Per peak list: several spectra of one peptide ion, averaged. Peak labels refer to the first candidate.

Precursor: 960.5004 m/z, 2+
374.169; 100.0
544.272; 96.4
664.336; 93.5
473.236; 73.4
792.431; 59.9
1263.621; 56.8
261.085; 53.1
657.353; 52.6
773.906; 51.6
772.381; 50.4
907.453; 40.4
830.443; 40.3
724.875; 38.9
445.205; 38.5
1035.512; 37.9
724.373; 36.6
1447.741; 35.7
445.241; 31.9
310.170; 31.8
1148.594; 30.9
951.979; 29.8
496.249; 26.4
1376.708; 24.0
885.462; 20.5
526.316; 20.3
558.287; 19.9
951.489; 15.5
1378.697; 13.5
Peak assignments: 261.085 -> b2; 310.170 -> y2; 374.169 -> b3; 445.241 -> a4; 473.236 -> b4; 496.249 -> y3; 544.272 -> b5; 657.353 -> b6; 664.336 -> y5; 724.373 -> y12 2+; 724.875 -> y12 2+ M+1; 772.381 -> b7; 773.906 -> y13 2+; 792.431 -> y6; 830.443 -> y14 2+; 885.462 -> b8; 907.453 -> y7; 951.489 -> parent-H2O 2+; 951.979 -> parent-NH3 2+; 1035.512 -> y8; 1148.594 -> y9; 1263.621 -> y10; 1376.708 -> y11; 1447.741 -> y12
Matches:
1. MELVAIDLQDKPAWYK 0.99
Bond coverage: 12 of 15
From protein: Protein IN2-1 (IN2-1, P49248)
Location: 60-75
Organism: Zea mays

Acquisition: Species sampled: Zea mays. The data were collected using CID fragmentation.